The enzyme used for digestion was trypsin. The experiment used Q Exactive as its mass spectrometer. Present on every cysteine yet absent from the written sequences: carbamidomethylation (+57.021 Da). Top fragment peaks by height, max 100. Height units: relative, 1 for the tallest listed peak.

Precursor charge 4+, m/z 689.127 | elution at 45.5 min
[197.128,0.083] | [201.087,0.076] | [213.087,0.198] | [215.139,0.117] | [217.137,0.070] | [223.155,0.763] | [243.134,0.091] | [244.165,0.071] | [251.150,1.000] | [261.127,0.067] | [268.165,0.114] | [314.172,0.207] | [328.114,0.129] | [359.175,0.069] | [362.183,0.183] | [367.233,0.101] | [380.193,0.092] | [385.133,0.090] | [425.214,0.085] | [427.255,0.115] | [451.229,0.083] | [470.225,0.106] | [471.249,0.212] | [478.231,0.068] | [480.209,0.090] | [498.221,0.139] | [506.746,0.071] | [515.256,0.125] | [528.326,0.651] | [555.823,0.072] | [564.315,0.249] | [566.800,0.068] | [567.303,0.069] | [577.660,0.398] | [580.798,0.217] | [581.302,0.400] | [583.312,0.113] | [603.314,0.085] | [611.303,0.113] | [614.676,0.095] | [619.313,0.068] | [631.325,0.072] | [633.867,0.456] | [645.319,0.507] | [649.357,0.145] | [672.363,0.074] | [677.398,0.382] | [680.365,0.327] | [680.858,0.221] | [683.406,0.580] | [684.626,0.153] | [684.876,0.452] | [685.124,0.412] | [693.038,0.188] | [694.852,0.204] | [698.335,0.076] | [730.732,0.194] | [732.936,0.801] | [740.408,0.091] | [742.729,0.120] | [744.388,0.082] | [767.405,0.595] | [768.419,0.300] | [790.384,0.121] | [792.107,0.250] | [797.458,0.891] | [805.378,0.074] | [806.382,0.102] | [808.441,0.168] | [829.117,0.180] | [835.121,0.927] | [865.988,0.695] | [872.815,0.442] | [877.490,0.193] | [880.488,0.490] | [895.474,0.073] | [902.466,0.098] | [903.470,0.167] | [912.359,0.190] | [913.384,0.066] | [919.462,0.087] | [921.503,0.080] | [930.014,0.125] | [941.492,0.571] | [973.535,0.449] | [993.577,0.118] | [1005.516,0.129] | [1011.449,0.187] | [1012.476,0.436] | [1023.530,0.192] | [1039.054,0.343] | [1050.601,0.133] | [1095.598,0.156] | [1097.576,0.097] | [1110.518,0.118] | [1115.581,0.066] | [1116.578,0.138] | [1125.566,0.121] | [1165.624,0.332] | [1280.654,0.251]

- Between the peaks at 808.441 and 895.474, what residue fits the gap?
  Taking the difference yields 87.033, in agreement with serine (S), residue mass 87.032.

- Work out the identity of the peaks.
  - LT-H2O internal, 197.128
- EA internal, 201.087
- PD internal, 213.087
- LT internal, 215.139
- a2, 223.155
- LE internal, 243.134
- b2, 251.150
- LEA internal, 314.172
- b3-H2O, 362.183
- b3, 380.193
- LEAL internal, 427.255
- b4, 451.229
- y5, 528.326
- y10 2+, 555.823
- b5, 564.315
- y16 3+, 577.660
- b10 2+, 580.798
- y12 2+, 633.867
- b11 2+, 645.319
- y18 3+, 649.357
- b6, 677.398
- y13 2+, 683.406
- precursor-H2O 4+, 684.626
- precursor-NH3 4+, 684.876
- precursor-NH3 4+ isotope, 685.124
- y19 3+, 693.038
- b12 2+, 694.852
- y20 3+, 730.732
- y14 2+, 732.936
- y7, 740.408
- b20 3+, 742.729
- b13 2+, 744.388
- y22 3+, 792.107
- y15 2+, 797.458
- b7, 808.441
- y23 3+, 835.121
- y16 2+, 865.988
- y24 3+, 872.815
- b8, 895.474
- y17-NH3 2+, 921.503
- y17 2+, 930.014
- y18 2+, 973.535
- b9-H2O, 1005.516
- b9, 1023.530
- y19 2+, 1039.054
- y20 2+, 1095.598

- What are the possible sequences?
  HLEALLMSQHEVVGVLTRPDKPAGR (firm)
Apparently also in the isolation window: APVVVFADADMDK/2 at m/z 689.34, with b3 268.165, b4 367.233, y9 1011.449, y10 1110.518